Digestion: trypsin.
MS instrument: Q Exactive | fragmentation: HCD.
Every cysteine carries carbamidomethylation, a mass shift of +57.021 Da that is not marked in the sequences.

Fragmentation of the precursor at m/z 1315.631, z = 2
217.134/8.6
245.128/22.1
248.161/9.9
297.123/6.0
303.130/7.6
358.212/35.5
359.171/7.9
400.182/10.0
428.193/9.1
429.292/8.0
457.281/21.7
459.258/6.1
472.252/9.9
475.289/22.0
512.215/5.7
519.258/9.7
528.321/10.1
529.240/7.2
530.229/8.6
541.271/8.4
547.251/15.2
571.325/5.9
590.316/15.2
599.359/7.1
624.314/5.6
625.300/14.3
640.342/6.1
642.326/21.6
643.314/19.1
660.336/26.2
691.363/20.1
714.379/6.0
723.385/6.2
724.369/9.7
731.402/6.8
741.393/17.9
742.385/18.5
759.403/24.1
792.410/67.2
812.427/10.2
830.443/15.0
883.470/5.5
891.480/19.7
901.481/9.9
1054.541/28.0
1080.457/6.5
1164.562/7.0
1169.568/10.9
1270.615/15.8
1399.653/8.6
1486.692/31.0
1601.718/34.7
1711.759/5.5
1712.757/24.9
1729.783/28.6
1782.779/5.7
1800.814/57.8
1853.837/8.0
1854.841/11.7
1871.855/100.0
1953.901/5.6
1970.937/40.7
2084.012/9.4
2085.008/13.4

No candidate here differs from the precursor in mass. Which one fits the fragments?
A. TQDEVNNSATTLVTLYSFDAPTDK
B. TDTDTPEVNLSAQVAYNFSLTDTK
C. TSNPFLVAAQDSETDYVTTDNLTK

Answer: C

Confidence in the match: confident, 99%
Annotation:
248.161 y2 +TK
475.289 y4 +NL
590.316 y5 +D
691.363 y6 +T
792.410 y7 +T
891.480 y8 +V
1054.541 y9 +Y
1169.568 y10 +D
1270.615 y11 +T
1399.653 y12 +E
1486.692 y13 +S
1601.718 y14 +D
1729.783 y15 +Q
1800.814 y16 +A
1871.855 y17 +A
1970.937 y18 +V
2084.012 y19 +L
1164.562 y21^2 +PF
303.130 b3 +TSN
400.182 b4 +P
547.251 b5 +F
660.336 b6 +L
759.403 b7 +V
830.443 b8 +A
901.481 b9 +A
457.281 y4-18
1711.759 y15-18
1712.757 y15-17
1853.837 y17-18
1854.841 y17-17
1953.901 y18-17
529.240 b5-18
530.229 b5-17
642.326 b6-18
643.314 b6-17
741.393 b7-18
812.427 b8-18
883.470 b9-18
519.258 a5
217.134 internal-PF-28
245.128 internal-PF
358.212 internal-PFL
359.171 internal-NPF
472.252 internal-NPFL
528.321 internal-PFLVA
599.359 internal-PFLVAA
2085.008 y19 isotope